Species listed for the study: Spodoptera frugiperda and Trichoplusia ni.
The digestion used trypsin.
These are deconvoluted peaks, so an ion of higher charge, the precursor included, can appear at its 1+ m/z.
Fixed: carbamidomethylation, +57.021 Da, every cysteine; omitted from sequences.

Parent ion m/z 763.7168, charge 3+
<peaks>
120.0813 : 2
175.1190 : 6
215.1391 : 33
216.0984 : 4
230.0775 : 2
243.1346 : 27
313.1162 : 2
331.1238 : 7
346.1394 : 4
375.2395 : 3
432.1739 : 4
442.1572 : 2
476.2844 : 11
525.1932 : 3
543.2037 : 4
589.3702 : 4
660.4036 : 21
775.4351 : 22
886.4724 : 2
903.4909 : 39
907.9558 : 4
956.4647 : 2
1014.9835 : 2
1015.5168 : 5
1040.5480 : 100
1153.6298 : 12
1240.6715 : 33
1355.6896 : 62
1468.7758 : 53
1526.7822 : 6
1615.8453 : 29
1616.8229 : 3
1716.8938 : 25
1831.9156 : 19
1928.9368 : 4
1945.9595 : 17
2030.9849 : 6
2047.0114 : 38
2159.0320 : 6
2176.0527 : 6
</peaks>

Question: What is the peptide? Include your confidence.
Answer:
* IETNDTFLDSIHQN[+0.9840]AITSIR, probability 0.99

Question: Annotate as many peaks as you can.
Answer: {"y(9)": 1040.55, "y(12)": 1355.69, "y(13)": 1468.78, "y(8)": 903.49, "y(18)": 2047.01, "y(11)": 1240.67, "a(2)": 215.14, "y(14)": 1615.85, "b(2)": 243.13, "y(15)": 1716.89, "y(7)": 775.44, "y(6)": 660.40, "y(16)": 1831.92, "y(17)": 1945.96, "y(10)": 1153.63, "y(4)": 476.28, "internal-TND": 331.12, "y(1)": 175.12, "y(19)": 2176.05, "y(19)-NH3": 2159.03, "y(5)": 589.37, "internal-TNDT": 432.17, "internal-TN": 216.10, "y(16)-NH3(2+)": 907.96, "y(17)-NH3": 1928.94, "y(3)": 375.24, "internal-ND": 230.08, "internal-TND-H2O": 313.12, "y(8)-NH3": 886.47, "Imm-F": 120.08}